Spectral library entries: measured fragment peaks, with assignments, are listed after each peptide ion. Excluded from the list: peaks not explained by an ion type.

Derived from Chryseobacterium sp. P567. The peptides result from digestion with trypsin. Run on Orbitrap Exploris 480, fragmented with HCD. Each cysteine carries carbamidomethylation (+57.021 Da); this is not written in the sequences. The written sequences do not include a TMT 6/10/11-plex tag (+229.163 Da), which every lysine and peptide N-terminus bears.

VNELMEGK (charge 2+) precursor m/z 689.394
230.170,100 tag ion
244.093,5 internal NE
301.244,33 a1
329.239,40 b1
357.176,5 internal NEL
376.275,14 y1
415.287,3 a2
433.297,47 y2
443.281,20 b2
544.329,21 a3
562.339,29 y3
572.324,51 b3
657.416,8 a4
680.388,13 prec-H2O 2+
680.881,24 prec-NH3 2+
685.408,43 b4
693.380,42 y4
788.453,4 y5-H2O
806.463,32 y5
816.447,30 b5
917.495,10 y6-H2O
935.507,13 y6
945.490,34 b6
1002.511,10 b7
1031.545,2 y7-H2O
1032.522,5 y7-NH3
1049.548,55 y7
Confidence: confident

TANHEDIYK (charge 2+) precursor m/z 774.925
230.170,100 tag ion
303.222,5 a1
331.218,14 b1
376.275,32 y1
402.255,11 b2
516.296,18 b3
539.338,19 y2
625.360,6 a4
652.423,22 y3
653.353,8 b4
782.399,8 b5
896.491,10 y5
1033.546,8 y6
1034.555,10 y6 isotope
Confidence: confident

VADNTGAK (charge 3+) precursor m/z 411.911
159.076,5 internal TG
230.170,65 tag ion
301.243,8 a1
329.238,25 b1
376.276,100 y1
400.276,26 b2
447.313,50 y2
504.334,62 y3
515.302,87 b3
601.351,6 a4
605.382,6 y4
629.345,52 b4
770.387,5 b6-NH3
Confidence: confident

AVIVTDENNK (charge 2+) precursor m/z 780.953
230.170,100 tag ion
273.212,17 a1
301.207,57 b1
372.281,21 a2
376.276,17 y1
400.276,71 b2
473.293,4 y2-NH3
485.365,8 a3
490.319,14 y2
513.360,63 b3
584.434,4 a4
587.334,4 y3-NH3
604.361,19 y3
612.428,35 b4
713.475,10 b5
715.392,4 y4-H2O
716.378,4 y4-NH3
733.403,32 y4
771.943,8 prec-H2O 2+
772.443,20 prec-NH3 2+
828.502,28 b6
848.429,17 y5
949.476,43 y6
957.545,12 b7
1048.546,43 y7
1071.587,5 b8
1161.631,32 y8
1185.634,5 b9
1260.696,19 y9
Confidence: confident

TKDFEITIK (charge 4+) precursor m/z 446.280
120.081,11 imm F
187.144,12 internal IT-CO
197.129,2 internal IT-H2O
215.139,2 internal IT
230.170,10 tag ion
245.183,1 y2 2+
344.742,2 b2 2+
359.250,1 y1-NH3
376.276,67 y1
402.255,53 b3 2+
475.790,28 b4 2+
489.360,35 y2
531.305,1 b5-H2O 2+
540.311,100 b5 2+
572.397,1 y3-H2O
590.408,23 y3
596.853,14 b6 2+
638.371,11 b7-H2O 2+
647.378,4 b7 2+
703.492,2 y4
1079.615,3 b5
Confidence: confident

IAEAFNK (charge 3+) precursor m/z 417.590
120.081,100 imm F
230.170,24 tag ion
315.259,3 a1
343.254,6 b1
376.276,41 y1
414.291,9 b2
419.239,1 y5 2+
473.292,8 y2-NH3
490.318,28 y2
515.339,5 a3
543.333,38 b3
586.376,5 a4
596.360,3 b4-H2O
614.370,27 b4
620.359,2 y3-NH3
637.386,4 y3
761.440,2 b5
Confidence: confident